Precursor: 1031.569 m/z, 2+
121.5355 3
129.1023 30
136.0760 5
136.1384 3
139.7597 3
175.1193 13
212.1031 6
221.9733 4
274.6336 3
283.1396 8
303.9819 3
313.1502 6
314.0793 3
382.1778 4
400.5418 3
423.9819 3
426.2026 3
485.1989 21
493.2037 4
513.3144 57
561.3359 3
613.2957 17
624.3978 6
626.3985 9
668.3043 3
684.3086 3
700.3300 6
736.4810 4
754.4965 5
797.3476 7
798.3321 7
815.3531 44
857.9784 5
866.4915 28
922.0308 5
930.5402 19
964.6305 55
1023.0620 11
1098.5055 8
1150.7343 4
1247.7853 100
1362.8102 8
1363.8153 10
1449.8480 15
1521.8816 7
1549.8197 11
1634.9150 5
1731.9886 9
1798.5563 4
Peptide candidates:
1) SDKPNASDPSVPLKIPLQR (confidence 99%)
Mods: none
Calculated mass: 2061.1219 Da
Share of listed intensity explained: 84%
Backbone bonds with an ion: 12 of 18
Species: Homo sapiens
Precursor neutral mass: 2061.123 Da
Fragment matches: y1 at 175.1193 | y4 at 513.3144 | y5 at 626.3985 | y6 at 754.4965 | y8 at 964.6305 | y10 at 1150.7343 | y11 at 1247.7853 | y11++ at 624.3978 | y12 at 1362.8102 | y13 at 1449.8480 | y15 at 1634.9150 | y16 at 1731.9886 | y16++ at 866.4915 | y17++ at 930.5402 | b6 at 613.2957 | b7 at 700.3300 | b8 at 815.3531 | b11 at 1098.5055 | b15 at 1549.8197 | y16-NH3++ at 857.9784 | y17-NH3++ at 922.0308 | b3-H2O at 313.1502 | b8-H2O at 797.3476 | b8-NH3 at 798.3321 | prec-NH3++ at 1023.0620 | int. PN at 212.1031 | int. PNA at 283.1396 | int. PNASD at 485.1989 | y12 isotope at 1363.8153

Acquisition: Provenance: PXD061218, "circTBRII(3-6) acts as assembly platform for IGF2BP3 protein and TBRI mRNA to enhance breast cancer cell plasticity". Sample source (organism): Homo sapiens. Sample conditions: strain: MDA-MB-231; material: cell lysate; extract: RNA pull-down with biotinylated antisense probe, on-bead tryptic digest. Proteolytic enzyme: trypsin. For these measurements the instrument was Orbitrap Exploris 480 and fragmentation was done by HCD.